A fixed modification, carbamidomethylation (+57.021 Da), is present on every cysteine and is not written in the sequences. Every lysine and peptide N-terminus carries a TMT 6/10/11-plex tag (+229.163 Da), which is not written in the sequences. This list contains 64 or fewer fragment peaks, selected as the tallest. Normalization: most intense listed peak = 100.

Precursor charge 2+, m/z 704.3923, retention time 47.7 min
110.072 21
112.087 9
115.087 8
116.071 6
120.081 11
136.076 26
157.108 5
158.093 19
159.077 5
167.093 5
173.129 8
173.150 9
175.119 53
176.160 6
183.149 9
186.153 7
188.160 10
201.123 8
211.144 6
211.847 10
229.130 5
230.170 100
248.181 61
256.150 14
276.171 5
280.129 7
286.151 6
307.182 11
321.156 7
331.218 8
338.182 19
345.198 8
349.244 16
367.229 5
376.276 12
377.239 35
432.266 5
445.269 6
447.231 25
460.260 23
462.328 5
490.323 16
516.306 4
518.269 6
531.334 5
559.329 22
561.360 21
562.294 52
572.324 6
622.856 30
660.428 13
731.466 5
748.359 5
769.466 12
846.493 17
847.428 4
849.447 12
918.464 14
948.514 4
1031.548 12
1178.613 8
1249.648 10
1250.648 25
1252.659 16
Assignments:
imm(R-NH3)	112.09
imm(F)	120.08
y1-H2O	157.11
y1-NH3	158.09
y1	175.12
y2-NH3	229.13
intact tag	230.17
y3-NH3	286.15
a1	349.24
b1	377.24
a2	462.33
b2	490.32
b3	561.36
y6	562.29
b4	660.43
b5	731.47
y8	748.36
b6	846.49
y9	847.43
y10	918.46
y11	1031.55
Top candidate: FIAVADTGTGAR (near certain)
Modified residues: only the fixed ones; Precursor error: -1.4 ppm; Explained intensity: 45%; Protein: acid phosphatase (Synpcc7942_0787, Q31Q50); Residues: 46-57; Species: Synechococcus elongatus; Stretches of unproven order: T7-A11

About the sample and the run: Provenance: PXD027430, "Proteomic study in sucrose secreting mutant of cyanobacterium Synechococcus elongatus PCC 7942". Sample source (organism): Synechococcus elongatus PCC 7942 = FACHB-805. Experimental condition: strain: PCC 7942. The protease used was trypsin. The experiment used Q Exactive HF as its mass spectrometer.